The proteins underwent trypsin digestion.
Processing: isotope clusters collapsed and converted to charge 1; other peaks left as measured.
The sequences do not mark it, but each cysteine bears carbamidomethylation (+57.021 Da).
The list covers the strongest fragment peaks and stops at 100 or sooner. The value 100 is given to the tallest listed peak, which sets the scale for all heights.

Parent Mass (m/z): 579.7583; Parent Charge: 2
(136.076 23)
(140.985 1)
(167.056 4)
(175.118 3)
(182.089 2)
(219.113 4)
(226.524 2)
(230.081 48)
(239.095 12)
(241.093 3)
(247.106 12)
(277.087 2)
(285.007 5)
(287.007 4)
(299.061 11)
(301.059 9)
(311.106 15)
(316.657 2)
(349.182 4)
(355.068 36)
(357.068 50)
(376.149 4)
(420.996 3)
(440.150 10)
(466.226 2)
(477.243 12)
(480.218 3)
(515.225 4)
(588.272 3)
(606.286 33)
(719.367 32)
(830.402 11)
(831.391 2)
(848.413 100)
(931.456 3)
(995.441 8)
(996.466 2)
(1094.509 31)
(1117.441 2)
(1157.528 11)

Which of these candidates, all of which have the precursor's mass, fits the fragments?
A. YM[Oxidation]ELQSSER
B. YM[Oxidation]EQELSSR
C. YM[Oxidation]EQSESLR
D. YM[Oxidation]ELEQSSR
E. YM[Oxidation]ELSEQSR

D, i.e. YM[Oxidation]ELEQSSR. The counts of b and y ions that match are 7 for A, 7 for B, 6 for C, 9 for D and 7 for E.

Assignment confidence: 99%
Peaks accounted for: 175.118 [y1 +R]; 349.182 [y3 +SS]; 477.243 [y4 +Q]; 606.286 [y5 +E]; 719.367 [y6 +L]; 848.413 [y7 +E]; 995.441 [y8 +M[Oxidation]]; 311.106 [b2 +YM[Oxidation]]; 440.150 [b3 +E]; 588.272 [y5-H2O]; 830.402 [y7-H2O]; 831.391 [y7-NH3]; 247.106 [b2-CH4SO]; 376.149 [b3-CH4SO]; 277.087 [int(M[Oxidation]E)]; 136.076 [immonium Y]